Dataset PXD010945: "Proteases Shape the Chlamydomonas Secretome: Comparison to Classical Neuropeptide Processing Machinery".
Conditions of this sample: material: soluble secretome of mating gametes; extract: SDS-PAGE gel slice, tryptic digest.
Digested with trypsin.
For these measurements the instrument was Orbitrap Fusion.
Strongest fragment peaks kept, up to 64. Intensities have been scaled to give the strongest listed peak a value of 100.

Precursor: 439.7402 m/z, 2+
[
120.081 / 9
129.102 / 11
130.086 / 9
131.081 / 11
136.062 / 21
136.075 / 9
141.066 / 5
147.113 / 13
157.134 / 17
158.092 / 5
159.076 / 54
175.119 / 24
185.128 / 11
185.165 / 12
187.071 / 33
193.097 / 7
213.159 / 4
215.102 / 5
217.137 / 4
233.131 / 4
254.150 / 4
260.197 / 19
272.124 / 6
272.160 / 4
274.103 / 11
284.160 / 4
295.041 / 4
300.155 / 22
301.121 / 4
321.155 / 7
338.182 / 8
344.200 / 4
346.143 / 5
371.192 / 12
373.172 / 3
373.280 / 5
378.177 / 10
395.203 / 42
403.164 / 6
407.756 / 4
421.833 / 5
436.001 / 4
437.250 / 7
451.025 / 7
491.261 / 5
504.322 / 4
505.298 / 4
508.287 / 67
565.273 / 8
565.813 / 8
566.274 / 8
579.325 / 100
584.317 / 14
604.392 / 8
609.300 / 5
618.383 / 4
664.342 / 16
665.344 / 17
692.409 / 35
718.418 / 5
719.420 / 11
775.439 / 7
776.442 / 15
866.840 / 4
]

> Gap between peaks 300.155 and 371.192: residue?
The observed gap, 71.037, agrees with the residue mass of alanine (A), 71.037.

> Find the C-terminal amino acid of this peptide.
Arginine, R.

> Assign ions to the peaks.
y1 at 175.12 | y2 at 338.18 | y3 at 395.20 | y4 at 508.29 | y5 at 579.33 | y6 at 692.41 | b2 at 187.07 | b3 at 300.16 | b4 at 371.19 | y1-NH3 at 158.09 | y2-NH3 at 321.16 | y3-NH3 at 378.18 | y4-NH3 at 491.26 | a2 at 159.08 | a3 at 272.16 | int. AL-CO at 157.13 | int. AL at 185.13 | imm(Y) at 136.08

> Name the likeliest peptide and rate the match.
DALALGYR (very high, 99%)

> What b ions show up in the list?
b2, b3 and b4.

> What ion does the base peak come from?
m/z 579.325 corresponds to y5, i.e. the last 5 residues (ALGYR), charge 1+.

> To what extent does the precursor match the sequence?
Error in ppm: +0.1 (calculated m/z 439.7402).